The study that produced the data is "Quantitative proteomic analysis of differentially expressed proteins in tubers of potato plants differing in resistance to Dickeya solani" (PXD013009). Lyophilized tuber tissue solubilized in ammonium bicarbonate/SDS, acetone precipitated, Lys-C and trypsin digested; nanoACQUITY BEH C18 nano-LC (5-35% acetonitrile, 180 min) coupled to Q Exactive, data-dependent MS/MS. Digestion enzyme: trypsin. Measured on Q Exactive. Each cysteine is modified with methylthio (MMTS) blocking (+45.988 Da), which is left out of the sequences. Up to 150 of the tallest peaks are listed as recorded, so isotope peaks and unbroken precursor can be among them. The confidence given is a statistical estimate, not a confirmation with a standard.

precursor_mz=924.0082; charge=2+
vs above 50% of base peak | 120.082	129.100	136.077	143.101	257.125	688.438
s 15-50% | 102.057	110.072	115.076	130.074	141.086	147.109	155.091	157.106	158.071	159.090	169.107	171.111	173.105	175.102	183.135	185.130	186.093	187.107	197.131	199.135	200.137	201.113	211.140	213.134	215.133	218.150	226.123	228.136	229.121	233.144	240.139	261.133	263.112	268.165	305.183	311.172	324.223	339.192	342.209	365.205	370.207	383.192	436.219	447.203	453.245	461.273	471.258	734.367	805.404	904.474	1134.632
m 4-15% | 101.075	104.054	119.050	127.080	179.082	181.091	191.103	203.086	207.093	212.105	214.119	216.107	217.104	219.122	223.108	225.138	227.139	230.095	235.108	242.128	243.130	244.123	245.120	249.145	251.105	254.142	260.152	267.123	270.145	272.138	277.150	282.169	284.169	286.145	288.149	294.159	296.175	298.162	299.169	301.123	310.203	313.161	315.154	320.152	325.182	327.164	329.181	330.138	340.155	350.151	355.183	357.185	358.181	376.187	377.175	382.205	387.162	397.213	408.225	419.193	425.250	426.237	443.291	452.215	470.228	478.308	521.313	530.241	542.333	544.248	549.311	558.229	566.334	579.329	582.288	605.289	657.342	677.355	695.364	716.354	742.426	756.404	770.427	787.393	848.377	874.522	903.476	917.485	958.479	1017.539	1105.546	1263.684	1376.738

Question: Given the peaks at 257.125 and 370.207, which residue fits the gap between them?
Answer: A gap of 113.082 fits leucine or isoleucine (L/I), residue mass 113.084.

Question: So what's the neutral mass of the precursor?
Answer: 1846.002 Da. Working: subtract the proton mass 1.00728 from the m/z, then multiply by 2.

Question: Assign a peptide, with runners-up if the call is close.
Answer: AANLTIEPYWPLLFAK
How sure: 0.99

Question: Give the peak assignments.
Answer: 218.150 y2; 478.308 y4; 688.438 y6; 874.522 y7; 1134.632 y9; 1263.684 y10; 1376.738 y11; 257.125 b3; 370.207 b4; 471.258 b5; 461.273 y4-NH3; 453.245 b5-H2O; 566.334 b6-H2O; 695.364 b7-H2O; 311.172 int. NLT-H2O; 329.181 int. NLT; 447.203 int. PYW; 542.333 int. PLLFA; 657.342 int. PYWPL; 770.427 int. PYWPLL; 102.057 immonium E; 120.082 immonium F; 136.077 immonium Y; 159.090 immonium W

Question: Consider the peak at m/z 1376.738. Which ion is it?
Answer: The identity of the m/z 1376.738 peak is y11: the last 11 residues (IEPYWPLLFAK), charge 1+.

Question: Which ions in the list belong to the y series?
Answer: y2, y4, y6, y7, y9, y10 and y11.